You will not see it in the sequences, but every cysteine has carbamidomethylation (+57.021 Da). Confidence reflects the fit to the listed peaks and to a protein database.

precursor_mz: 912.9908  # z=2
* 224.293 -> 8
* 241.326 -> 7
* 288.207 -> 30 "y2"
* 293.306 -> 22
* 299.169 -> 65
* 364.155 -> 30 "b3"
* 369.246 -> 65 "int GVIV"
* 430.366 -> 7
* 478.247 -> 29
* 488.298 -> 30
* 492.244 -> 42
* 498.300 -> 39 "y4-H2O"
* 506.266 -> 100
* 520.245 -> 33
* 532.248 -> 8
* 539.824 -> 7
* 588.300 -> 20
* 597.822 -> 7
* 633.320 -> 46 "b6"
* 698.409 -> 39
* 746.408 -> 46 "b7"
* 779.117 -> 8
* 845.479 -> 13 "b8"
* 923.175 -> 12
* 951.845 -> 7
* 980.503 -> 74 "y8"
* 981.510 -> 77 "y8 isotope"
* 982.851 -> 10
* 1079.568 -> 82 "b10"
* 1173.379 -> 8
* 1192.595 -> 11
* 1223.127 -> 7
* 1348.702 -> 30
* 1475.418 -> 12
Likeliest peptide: YAEIGVIVSFTEIDIR
Match confidence: 90%
Also possible: none
Elemental formula: C84H133N19O26
Calculated mass: 1823.9669 Da
Cleavages seen: 6 of 15
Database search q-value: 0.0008
Protein match: Endo-1,4-beta-xylanase Z (xynZ, P10478)
Protein's organism: Acetivibrio thermocellus

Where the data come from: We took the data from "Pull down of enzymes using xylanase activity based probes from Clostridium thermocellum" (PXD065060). Origin (species): Acetivibrio thermocellus DSM 2360. Sample conditions: strain: DSM 2360; material: secretome; medium: MTC medium with cellobiose. For digestion, trypsin was used. Tandem mass spectra were obtained on timsTOF HT.